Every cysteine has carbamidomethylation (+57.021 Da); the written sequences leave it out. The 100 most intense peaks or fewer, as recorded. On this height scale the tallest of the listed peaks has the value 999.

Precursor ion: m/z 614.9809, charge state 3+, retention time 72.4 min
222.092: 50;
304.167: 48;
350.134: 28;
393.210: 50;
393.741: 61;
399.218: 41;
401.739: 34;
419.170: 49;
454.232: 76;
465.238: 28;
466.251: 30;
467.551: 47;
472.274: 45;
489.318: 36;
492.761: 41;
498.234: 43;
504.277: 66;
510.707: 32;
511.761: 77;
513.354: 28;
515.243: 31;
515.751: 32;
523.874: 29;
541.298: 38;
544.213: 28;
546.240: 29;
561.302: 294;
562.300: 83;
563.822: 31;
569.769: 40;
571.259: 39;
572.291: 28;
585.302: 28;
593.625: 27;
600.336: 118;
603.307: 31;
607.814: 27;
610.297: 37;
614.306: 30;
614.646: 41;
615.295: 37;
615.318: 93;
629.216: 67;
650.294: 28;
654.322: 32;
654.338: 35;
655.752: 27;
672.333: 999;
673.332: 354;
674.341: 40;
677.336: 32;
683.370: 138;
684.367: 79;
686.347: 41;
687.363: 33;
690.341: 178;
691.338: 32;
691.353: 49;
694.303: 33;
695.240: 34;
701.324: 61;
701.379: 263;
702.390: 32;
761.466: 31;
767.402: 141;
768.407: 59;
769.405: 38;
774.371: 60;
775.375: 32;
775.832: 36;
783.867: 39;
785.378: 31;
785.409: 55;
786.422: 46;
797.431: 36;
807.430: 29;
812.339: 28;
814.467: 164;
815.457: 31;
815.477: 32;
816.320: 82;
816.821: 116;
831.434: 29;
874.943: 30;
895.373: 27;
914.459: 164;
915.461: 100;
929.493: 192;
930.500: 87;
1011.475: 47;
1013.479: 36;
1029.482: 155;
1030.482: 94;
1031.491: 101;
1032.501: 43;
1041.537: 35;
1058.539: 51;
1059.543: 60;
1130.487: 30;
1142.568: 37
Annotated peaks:
y6 672.33
y6 isotope 673.33
y5 561.30
b6 701.38
b8 929.49
y8 914.46
b7 814.47
y9 1029.48
y7-H2O 767.40
b6-H2O 683.37
b5 600.34
y9 2nd isotope 1031.49
y8 isotope 915.46
y9 isotope 1030.48
b8 isotope 930.50
y5 isotope 562.30
b6-H2O isotope 684.37
y4 504.28
b9 isotope 1059.54
y7-H2O isotope 768.41
y7 785.41
b9 1058.54
y7++ 393.21
y2 304.17
y9-H2O 1011.48
b4 472.27
y9 3rd isotope 1032.50
y12++ 686.35
b7-NH3++ 399.22
y6 2nd isotope 674.34
y7-H2O 2nd isotope 769.41
y10 1142.57
b7-NH3 797.43
y6-H2O 654.32
b7 isotope 815.48
y12-H2O++ 677.34
y9++ 515.24
Interpretation: TKLEQTLDELE[Dehydrated]GSLER
Match confidence: about even, 45%
Not ruled out: TKLEQTLDEIE[Dehydrated]GSLER [about even, 45%]
Mass alone cannot separate the I and L versions.

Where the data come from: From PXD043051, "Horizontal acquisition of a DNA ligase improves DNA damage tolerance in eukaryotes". Organism of origin: Adineta vaga. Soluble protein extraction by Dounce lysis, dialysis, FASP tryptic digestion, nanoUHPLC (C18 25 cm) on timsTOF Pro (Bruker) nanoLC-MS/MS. Sample conditions: material: whole animal soluble protein extract. The enzyme used for digestion was trypsin. Spectra were acquired on timsTOF Pro.